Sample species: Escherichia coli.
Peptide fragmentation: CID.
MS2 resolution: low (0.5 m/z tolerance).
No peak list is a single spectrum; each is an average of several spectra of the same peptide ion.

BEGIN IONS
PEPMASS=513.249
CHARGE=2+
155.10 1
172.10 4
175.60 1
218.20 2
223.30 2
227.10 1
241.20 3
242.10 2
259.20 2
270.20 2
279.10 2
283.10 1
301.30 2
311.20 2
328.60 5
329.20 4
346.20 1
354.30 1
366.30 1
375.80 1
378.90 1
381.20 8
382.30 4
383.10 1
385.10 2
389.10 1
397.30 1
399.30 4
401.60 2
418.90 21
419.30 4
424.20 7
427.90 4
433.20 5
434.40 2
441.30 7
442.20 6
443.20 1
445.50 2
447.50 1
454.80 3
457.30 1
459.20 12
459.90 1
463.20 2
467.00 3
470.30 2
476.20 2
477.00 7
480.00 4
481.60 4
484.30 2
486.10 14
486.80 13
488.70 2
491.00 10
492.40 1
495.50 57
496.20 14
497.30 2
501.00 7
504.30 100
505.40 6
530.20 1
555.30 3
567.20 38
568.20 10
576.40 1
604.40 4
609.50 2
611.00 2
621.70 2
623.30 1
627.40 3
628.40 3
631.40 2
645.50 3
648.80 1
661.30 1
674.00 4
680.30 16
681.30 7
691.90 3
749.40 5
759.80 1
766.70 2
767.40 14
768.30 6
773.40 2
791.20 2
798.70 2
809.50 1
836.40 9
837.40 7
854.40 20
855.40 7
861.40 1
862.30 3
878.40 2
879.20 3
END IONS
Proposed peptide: GNSSLADYAK (near certain)
Mods: none; Elemental formula: C43H68N12O17; Monoisotopic mass: 1024.4825 Da; Explained intensity: 51%; Bonds covered: 6 of 9; From protein: 3-ketoacyl-CoA thiolase FadI (fadI, P76503); Order not shown by the fragments: G1-N2, Y8-K10
Assigned peaks: 381.20 -> y3, 496.20 -> y4, 567.20 -> y5, 680.30 -> y6, 767.40 -> y7, 854.40 -> y8, 172.10 -> b2, 259.20 -> b3, 459.20 -> b5, 749.40 -> y7-H2O, 836.40 -> y8-H2O, 418.90 -> y8-H2O²⁺, 329.20 -> b4-NH3, 862.30 -> b9-NH3, 504.30 -> precursor-H2O²⁺, 497.30 -> y4 13C, 568.20 -> y5 13C, 681.30 -> y6 13C, 768.30 -> y7 13C, 855.40 -> y8 13C